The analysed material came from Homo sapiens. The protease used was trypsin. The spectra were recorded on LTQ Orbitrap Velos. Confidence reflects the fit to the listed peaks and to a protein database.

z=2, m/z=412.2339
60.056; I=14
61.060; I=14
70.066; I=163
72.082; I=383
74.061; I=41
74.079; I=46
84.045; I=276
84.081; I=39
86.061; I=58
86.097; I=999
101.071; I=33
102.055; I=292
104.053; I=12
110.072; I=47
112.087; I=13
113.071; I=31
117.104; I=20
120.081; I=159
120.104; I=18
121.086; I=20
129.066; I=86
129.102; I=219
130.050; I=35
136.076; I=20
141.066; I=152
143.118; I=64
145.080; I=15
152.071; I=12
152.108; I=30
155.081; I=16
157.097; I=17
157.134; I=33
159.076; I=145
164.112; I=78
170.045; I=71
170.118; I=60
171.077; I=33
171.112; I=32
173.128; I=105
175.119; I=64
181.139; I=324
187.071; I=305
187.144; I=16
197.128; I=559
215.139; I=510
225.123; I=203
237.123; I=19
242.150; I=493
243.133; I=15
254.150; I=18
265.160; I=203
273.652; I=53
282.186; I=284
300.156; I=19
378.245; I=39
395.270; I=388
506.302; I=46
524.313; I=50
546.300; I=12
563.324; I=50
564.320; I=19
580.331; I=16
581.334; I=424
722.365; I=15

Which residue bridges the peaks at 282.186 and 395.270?
Observed 113.084, residue mass 113.084, matched to leucine or isoleucine (L/I).

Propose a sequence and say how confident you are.
  EVAELTR[+6.0201]	0.95

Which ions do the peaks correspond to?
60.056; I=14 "unknown"
61.060; I=14 "unknown"
70.066; I=163 "unknown"
72.082; I=383 "Imm-V"
74.061; I=41 "Imm-T"
74.079; I=46 "unknown"
84.045; I=276 "Imm-E-18"
84.081; I=39 "unknown"
86.061; I=58 "unknown"
86.097; I=999 "Imm-L/I"
101.071; I=33 "unknown"
102.055; I=292 "a1"
104.053; I=12 "unknown"
110.072; I=47 "unknown"
112.087; I=13 "unknown"
113.071; I=31 "unknown"
117.104; I=20 "unknown"
120.081; I=159 "unknown"
120.104; I=18 "unknown"
121.086; I=20 "unknown"
129.066; I=86 "unknown"
129.102; I=219 "unknown"
130.050; I=35 "unknown"
136.076; I=20 "unknown"
141.066; I=152 "unknown"
143.118; I=64 "unknown"
145.080; I=15 "unknown"
152.071; I=12 "unknown"
152.108; I=30 "unknown"
155.081; I=16 "unknown"
157.097; I=17 "unknown"
157.134; I=33 "unknown"
159.076; I=145 "unknown"
164.112; I=78 "y1-17"
170.045; I=71 "unknown"
170.118; I=60 "unknown"
171.077; I=33 "unknown"
171.112; I=32 "unknown"
173.128; I=105 "unknown"
175.119; I=64 "unknown"
181.139; I=324 "y1"
187.071; I=305 "unknown"
187.144; I=16 "unknown"
197.128; I=559 "unknown"
215.139; I=510 "unknown"
225.123; I=203 "unknown"
237.123; I=19 "unknown"
242.150; I=493 "unknown"
243.133; I=15 "unknown"
254.150; I=18 "y4-17^2"
265.160; I=203 "y2-17"
273.652; I=53 "unknown"
282.186; I=284 "y2"
300.156; I=19 "b3"
378.245; I=39 "y3-17"
395.270; I=388 "y3"
506.302; I=46 "y4-18"
524.313; I=50 "y4"
546.300; I=12 "unknown"
563.324; I=50 "unknown"
564.320; I=19 "unknown"
580.331; I=16 "unknown"
581.334; I=424 "unknown"
722.365; I=15 "unknown"

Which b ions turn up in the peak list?
b3.

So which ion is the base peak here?
m/z 86.097 is labelled Imm-L/I, which refers to the immonium ion of leucine or isoleucine.

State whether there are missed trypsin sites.
Zero.

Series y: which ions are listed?
y1, y2, y3 and y4.